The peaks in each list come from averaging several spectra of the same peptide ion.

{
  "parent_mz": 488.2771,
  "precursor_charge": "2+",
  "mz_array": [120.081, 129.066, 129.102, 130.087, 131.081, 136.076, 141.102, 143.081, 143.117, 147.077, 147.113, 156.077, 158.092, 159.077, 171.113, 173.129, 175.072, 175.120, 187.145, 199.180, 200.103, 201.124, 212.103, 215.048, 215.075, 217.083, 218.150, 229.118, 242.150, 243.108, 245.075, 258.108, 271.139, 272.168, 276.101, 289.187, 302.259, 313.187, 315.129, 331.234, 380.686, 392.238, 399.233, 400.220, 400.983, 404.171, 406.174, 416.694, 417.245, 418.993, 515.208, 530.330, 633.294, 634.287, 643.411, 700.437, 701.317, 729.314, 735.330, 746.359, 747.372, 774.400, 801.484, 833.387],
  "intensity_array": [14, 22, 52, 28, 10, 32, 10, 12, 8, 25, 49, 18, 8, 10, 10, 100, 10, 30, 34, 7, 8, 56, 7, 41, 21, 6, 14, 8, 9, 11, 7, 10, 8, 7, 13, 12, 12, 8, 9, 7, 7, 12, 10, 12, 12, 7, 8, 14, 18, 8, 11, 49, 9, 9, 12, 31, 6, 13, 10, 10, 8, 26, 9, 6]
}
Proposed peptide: SSTGIIQAAK
Conf.: 0.99
Also possible: none
Formula: C41H74N12O15
Matched intensity: 40%
Order not fixed by the main ion series: none
Peak identities:
ion	m/z
y1-H2O	129.10
y1-NH3	130.09
a2	147.08
y1	147.11
b2	175.07
y2-NH3	201.12
y2	218.15
b3-H2O	258.11
int(QAA)	271.14
y3	289.19
int(IQA)	313.19
b4-H2O	315.13
y8-H2O^2	392.24
y4-H2O	399.23
y4-NH3	400.22
y4	417.25
y5	530.33
y6	643.41
y7	700.44
y8	801.48

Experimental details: The sample originates from Escherichia coli. The spectra were recorded with HCD fragmentation.